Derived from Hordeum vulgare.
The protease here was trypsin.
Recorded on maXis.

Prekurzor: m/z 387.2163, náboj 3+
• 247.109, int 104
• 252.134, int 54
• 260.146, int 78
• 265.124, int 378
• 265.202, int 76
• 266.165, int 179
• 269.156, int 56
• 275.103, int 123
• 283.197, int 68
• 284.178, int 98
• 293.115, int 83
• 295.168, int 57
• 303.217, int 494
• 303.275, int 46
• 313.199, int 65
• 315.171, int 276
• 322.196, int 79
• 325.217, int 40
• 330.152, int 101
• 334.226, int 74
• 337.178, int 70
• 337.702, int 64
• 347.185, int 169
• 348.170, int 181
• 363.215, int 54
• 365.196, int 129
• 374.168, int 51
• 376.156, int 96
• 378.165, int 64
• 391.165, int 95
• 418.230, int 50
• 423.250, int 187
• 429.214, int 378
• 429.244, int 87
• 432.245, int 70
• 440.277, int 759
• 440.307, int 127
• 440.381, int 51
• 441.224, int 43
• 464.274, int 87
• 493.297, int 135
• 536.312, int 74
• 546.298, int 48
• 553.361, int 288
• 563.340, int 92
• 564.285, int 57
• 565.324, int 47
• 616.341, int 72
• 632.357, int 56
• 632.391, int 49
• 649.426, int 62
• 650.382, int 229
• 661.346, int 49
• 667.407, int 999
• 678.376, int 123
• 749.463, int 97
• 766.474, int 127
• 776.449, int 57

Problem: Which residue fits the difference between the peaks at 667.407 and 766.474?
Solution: A residue mass of 99.068, that of valine (V), matches the observed gap of 99.067.

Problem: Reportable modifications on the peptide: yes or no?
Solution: None.

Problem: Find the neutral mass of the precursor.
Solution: 1158.627 Da, which is the difference m/z − 1.00728 multiplied by 3.

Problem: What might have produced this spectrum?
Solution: EYTVNLHKR (99%)

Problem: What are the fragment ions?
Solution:
303.217,y2
440.277,y3
553.361,y4
667.407,y5
766.474,y6
293.115,b2
429.214,b7(2+)
423.250,y3-NH3
650.382,y5-NH3
275.103,b2-H2O
376.156,b3-H2O
266.165,int(HK)
315.171,int(TVN)
365.196,int(NLH)